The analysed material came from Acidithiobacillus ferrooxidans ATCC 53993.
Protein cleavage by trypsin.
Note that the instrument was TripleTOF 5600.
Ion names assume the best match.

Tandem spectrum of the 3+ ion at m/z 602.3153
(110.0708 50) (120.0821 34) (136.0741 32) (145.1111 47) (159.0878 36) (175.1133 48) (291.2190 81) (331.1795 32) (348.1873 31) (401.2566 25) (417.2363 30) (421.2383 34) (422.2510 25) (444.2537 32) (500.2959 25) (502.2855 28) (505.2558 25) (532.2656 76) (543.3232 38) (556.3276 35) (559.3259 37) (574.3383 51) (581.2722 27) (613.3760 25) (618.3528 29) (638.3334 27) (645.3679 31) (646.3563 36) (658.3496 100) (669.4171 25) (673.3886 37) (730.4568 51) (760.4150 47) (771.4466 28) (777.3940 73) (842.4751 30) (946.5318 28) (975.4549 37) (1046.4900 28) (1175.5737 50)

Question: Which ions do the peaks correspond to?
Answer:
- 581.2722: y4
- 777.3940: y6 +PV
- 444.2537: b3 +[+144.1021]-ELG
- 543.3232: b4 +V
- 658.3496: b5 +D
- 771.4466: b6 +I
- 842.4751: b7 +A
- 136.0741: imm(Y)
- 145.1111: intact tag

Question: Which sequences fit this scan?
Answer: [+144.1021]-ELGVDIAWPVQYDR (0.99)

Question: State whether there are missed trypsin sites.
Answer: None were missed.

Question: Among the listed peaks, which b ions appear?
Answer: b3, b4, b5, b6 and b7.

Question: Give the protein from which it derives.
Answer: NADH:flavin oxidoreductase/NADH oxidase (DN052_14770, A0A2W1KKF6), residues 340 to 353.

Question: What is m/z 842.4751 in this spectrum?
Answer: m/z 842.4751 corresponds to b7, i.e. the first 7 residues (ELGVDIA), charge 1+.